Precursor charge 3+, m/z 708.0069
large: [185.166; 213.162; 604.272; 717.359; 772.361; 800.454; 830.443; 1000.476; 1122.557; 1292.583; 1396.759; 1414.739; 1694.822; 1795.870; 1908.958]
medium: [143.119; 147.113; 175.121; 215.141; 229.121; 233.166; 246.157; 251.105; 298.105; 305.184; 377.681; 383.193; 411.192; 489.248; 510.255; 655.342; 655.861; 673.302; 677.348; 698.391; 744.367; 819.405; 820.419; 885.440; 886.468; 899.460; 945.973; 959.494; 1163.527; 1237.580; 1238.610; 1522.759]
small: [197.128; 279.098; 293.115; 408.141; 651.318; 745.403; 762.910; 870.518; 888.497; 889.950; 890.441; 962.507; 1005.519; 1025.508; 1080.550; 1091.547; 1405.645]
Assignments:
m/z 175.121: y1 +R
m/z 246.157: y2 +A
m/z 489.248: y4 +QD
m/z 604.272: y5 +D
m/z 717.359: y6 +I
m/z 830.443: y7 +L
m/z 959.494: y8 +E
m/z 1122.557: y9 +Y
m/z 1237.580: y10 +D
m/z 673.302: b6
m/z 772.361: b7 +V
m/z 885.440: b8 +I
m/z 1000.476: b9 +D
m/z 1163.527: b10 +Y
m/z 1292.583: b11 +E
m/z 1405.645: b12 +L
m/z 377.681: b7-H2O^2
m/z 744.367: a7
m/z 408.141: int DYE
Candidates, best first:
- (+57.02)-RAEDGSVIDYELIDQDAR, probability 30%
- RAE(+57.02)DGSVIDYELIDQDAR, probability 10%
- RAED(+57.02)GSVIDYELIDQDAR, probability 5%
Positional isomers that this scan does not fully resolve.
Precursor neutral mass: 2120.999 Da

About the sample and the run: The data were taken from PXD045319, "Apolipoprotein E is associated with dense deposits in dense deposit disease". The specimen is from Homo sapiens. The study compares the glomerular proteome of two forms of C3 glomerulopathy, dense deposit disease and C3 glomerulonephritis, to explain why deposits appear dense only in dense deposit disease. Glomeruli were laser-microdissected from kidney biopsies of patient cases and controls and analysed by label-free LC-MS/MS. The sample: material: laser-microdissected glomeruli (FFPE kidney biopsy); clinical group: dense deposit disease. The proteins had been digested by trypsin.